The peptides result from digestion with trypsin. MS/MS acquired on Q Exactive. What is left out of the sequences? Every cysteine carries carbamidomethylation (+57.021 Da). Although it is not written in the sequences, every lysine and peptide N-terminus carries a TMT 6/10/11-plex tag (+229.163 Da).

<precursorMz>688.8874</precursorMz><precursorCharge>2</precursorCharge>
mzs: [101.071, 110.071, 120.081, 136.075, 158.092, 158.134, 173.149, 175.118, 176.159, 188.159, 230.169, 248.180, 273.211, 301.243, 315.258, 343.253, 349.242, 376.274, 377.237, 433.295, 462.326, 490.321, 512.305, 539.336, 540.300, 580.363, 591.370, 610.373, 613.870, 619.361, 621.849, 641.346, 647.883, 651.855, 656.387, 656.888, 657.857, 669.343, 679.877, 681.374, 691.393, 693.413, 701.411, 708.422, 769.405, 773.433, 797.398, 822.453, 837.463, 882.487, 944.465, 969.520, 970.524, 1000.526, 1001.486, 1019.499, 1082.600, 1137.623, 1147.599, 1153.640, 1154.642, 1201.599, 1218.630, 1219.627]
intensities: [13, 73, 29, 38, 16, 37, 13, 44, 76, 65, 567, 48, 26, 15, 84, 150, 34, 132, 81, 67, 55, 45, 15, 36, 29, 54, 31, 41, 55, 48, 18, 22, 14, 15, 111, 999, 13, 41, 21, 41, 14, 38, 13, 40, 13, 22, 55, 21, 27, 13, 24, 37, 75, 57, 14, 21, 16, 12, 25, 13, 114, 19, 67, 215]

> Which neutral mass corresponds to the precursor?
By the relation M = (m/z − 1.00728) × 2, M is 1375.760 Da.

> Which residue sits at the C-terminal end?
Lysine (K)

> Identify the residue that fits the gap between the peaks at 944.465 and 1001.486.
The gap amounts to 57.021; the matching residue is glycine (G) at residue mass 57.021.

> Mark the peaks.
ion	m/z
whole tag	230.169
y1	376.274
b1	377.237
y2	433.295
y6	1000.526
b4	797.398
y3	580.363
b3	669.343
y4	708.422
imm(Y)	136.075
a1	349.242
imm(F)	120.081
b2	540.300
y5	837.463
b5	944.465
a3	641.346
precursor-H2O²⁺	679.877
a2	512.305
b6	1001.486
y4-NH3	691.393
imm(Q)	101.071
a4	769.405

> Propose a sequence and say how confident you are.
FYEQFGK (99%)

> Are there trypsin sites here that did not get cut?
None were missed.